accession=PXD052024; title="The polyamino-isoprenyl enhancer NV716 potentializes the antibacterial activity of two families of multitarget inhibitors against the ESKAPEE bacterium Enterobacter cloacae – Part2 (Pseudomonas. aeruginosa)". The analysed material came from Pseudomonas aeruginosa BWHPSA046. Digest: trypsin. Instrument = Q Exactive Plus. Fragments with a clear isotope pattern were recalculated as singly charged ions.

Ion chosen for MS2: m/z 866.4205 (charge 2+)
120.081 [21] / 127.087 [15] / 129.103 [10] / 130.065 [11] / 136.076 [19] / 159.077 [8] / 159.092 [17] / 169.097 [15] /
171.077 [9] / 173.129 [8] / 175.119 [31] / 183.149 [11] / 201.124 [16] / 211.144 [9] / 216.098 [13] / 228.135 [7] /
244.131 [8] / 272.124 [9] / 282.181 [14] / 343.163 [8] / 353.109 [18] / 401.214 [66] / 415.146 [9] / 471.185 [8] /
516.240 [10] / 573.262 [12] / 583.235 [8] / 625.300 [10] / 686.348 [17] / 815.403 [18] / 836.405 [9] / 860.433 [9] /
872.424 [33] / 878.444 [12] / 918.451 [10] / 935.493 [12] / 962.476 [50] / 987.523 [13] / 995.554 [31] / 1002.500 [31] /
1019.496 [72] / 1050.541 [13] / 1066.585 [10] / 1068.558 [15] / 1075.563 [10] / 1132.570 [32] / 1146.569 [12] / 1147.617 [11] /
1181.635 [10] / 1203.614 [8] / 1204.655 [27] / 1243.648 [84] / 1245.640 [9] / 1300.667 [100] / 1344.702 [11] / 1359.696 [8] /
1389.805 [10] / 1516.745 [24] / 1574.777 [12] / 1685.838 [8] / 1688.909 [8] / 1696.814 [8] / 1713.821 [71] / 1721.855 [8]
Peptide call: QSDTPAIFWLD(cam)PER (confidence 75%)
Marked peaks:
120.081 [21] <F immonium> / 127.087 [15] <?> / 129.103 [10] <?> / 130.065 [11] <?> / 136.076 [19] <?> / 159.077 [8] <?> / 159.092 [17] <W immonium> / 169.097 [15] <?> /
171.077 [9] <?> / 173.129 [8] <?> / 175.119 [31] <y1> / 183.149 [11] <?> / 201.124 [16] <?> / 211.144 [9] <?> / 216.098 [13] <b2> / 228.135 [7] <?> /
244.131 [8] <?> / 272.124 [9] <?> / 282.181 [14] <internal PAI> / 343.163 [8] <?> / 353.109 [18] <?> / 401.214 [66] <y3> / 415.146 [9] <b4-NH3> / 471.185 [8] <?> /
516.240 [10] <?> / 573.262 [12] <y4> / 583.235 [8] <b6-NH3> / 625.300 [10] <?> / 686.348 [17] <y5> / 815.403 [18] <?> / 836.405 [9] <?> / 860.433 [9] <?> /
872.424 [33] <y6> / 878.444 [12] <?> / 918.451 [10] <?> / 935.493 [12] <?> / 962.476 [50] <?> / 987.523 [13] <?> / 995.554 [31] <?> / 1002.500 [31] <?> /
1019.496 [72] <y7> / 1050.541 [13] <?> / 1066.585 [10] <?> / 1068.558 [15] <?> / 1075.563 [10] <?> / 1132.570 [32] <y8> / 1146.569 [12] <?> / 1147.617 [11] <?> /
1181.635 [10] <?> / 1203.614 [8] <y9> / 1204.655 [27] <?> / 1243.648 [84] <?> / 1245.640 [9] <?> / 1300.667 [100] <y10> / 1344.702 [11] <?> / 1359.696 [8] <?> /
1389.805 [10] <?> / 1516.745 [24] <y12> / 1574.777 [12] <?> / 1685.838 [8] <?> / 1688.909 [8] <?> / 1696.814 [8] <?> / 1713.821 [71] <?> / 1721.855 [8] <?>